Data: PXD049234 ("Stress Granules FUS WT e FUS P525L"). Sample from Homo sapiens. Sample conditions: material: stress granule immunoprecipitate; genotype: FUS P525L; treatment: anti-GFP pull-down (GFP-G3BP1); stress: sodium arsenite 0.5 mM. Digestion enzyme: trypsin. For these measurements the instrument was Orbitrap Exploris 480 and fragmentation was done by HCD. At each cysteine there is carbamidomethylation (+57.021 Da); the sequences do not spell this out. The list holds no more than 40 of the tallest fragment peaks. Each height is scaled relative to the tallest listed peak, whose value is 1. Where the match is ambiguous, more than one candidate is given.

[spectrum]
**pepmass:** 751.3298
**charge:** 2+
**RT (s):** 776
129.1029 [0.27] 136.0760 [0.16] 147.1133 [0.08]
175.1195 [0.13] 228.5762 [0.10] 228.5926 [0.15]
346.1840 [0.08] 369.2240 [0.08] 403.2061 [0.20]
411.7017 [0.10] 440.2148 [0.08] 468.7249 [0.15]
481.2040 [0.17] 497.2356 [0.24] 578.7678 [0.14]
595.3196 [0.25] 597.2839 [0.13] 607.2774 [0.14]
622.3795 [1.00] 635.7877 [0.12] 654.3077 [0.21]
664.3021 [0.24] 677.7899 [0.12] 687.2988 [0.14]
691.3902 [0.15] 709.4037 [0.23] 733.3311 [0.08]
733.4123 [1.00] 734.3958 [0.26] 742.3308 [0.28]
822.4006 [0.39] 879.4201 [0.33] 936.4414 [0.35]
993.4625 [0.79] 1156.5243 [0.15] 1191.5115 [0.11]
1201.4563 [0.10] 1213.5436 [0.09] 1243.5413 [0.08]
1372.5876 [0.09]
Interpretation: SSGGGYGGGPAGGHGGNR, 99%
Modifications: none
Precursor error: -0.2 ppm
Protein match: ATP-dependent DNA/RNA helicase DHX36 (DHX36, Q9H2U1)
Location: 17-34
Taxon: Homo sapiens
Observed mass: 1500.645 Da
Stretches of unproven order: P10-A11, G13-H14, G16-N17
Labelled peaks:
y1: 175.1195
y3: 346.1840
y4: 403.2061
y6: 597.2839
y7: 654.3077
y9: 822.4006
y9++: 411.7017
y10: 879.4201
y10++: 440.2148
y11: 936.4414
y11++: 468.7249
y12: 993.4625
y12++: 497.2356
y13: 1156.5243
y13++: 578.7678
y14: 1213.5436
y14++: 607.2774
y15++: 635.7877
y16++: 664.3021
parent-H2O++: 742.3308
immonium Y: 136.0760